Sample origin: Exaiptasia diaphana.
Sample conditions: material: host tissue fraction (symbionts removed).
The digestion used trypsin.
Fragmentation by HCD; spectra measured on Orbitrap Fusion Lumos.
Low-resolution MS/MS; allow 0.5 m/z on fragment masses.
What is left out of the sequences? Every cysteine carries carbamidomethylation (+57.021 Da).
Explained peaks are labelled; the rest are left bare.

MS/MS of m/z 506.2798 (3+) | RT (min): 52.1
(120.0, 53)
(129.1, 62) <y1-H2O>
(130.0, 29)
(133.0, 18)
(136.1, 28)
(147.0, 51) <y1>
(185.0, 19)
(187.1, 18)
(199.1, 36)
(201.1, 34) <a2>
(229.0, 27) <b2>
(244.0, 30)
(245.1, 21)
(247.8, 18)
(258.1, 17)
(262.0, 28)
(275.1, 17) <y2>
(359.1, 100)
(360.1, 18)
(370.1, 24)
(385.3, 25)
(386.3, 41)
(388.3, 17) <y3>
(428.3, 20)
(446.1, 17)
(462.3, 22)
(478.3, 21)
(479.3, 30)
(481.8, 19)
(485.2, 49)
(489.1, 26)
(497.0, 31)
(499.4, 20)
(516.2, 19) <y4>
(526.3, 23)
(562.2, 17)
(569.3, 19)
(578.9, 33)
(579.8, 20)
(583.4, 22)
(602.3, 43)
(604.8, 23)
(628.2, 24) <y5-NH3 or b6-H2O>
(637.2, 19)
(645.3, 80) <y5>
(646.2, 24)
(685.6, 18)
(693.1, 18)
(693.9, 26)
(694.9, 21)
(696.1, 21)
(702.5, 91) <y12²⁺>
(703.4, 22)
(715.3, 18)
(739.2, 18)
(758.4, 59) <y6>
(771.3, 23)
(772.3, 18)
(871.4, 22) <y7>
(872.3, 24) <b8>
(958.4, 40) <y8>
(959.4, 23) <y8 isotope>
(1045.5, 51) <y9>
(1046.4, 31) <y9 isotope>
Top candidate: IDDQSSLIEQLKK
Conf.: 0.99
Runners-up: none found
Monoisotopic mass: 1515.8144 Da; Precursor error: +2.1 ppm; Matched intensity: 36%; Cleavages seen: 11 of 12; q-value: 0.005; Order not shown by the fragments: D3-Q4